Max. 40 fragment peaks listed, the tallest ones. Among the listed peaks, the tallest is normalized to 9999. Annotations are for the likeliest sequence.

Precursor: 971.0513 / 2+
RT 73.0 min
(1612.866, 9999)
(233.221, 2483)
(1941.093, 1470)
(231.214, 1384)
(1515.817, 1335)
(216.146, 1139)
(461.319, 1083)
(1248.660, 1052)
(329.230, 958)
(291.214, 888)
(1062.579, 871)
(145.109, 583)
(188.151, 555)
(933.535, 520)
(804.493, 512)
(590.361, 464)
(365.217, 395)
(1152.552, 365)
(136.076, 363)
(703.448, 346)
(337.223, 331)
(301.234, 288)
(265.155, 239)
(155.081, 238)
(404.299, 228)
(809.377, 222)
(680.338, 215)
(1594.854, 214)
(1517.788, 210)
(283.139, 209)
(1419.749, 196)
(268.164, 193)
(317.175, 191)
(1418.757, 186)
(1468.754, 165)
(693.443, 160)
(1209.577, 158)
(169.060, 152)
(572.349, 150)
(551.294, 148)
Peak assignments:
ion	m/z
y_1 +K[iTRAQ4plex]	291.214
y_2 +L	404.299
y_3 +G	461.319
y_4 +E	590.361
y_5 +L	703.448
y_6 +T	804.493
y_7 +E	933.535
y_8 +E	1062.579
y_9 +W	1248.660
y_11 +GL	1418.757
y_12 +P	1515.817
y_13 +P	1612.866
b_1 +[iTRAQ4plex]-A	216.146
b_2 +L	329.230
b_6	693.443
y_4-H2O	572.349
y_13-H2O	1594.854
a_1	188.151
a_2	301.234
prec	1941.093
internal PG	155.081
internal PGL	268.164
internal LPPG	365.217
internal PPGLW	551.294
internal PPGLWE	680.338
intact tag	145.109
y_11 13C	1419.749
Leading candidate: [iTRAQ4plex]-ALPPGLWEETLEGLK[iTRAQ4plex]
Certainty: 99%
Next best: none
Modified residues: an iTRAQ 4-plex tag on the N-terminus and an iTRAQ 4-plex tag on K15; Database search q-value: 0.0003; Stretches of unproven order: G5-L6

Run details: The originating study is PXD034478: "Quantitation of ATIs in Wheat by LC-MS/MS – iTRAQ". Organisms in this study: Triticum aestivum and Triticum turgidum subsp. durum. Amylase/trypsin inhibitors (ATIs) were silenced in common wheat (Bobwhite, by RNAi) and durum wheat (Svevo, by CRISPR-Cas9 editing), and controls and silenced lines were compared by several LC-MS/MS quantitation approaches. In this iTRAQ dataset each durum or common wheat repetition combined the control cultivar (two channels) and one silenced line (two channels) in a 4-plex, fractionated into 12 high-pH fractions. The sample: material: wholemeal flour (grain); extract: total extractable protein (50% 1-propanol, Tris-HCl, DTT), tryptic peptides; itraq mix: control cultivar (114, 116) and ATI-silenced line (115, 117). Digested with trypsin. Data were collected on Q Exactive HF.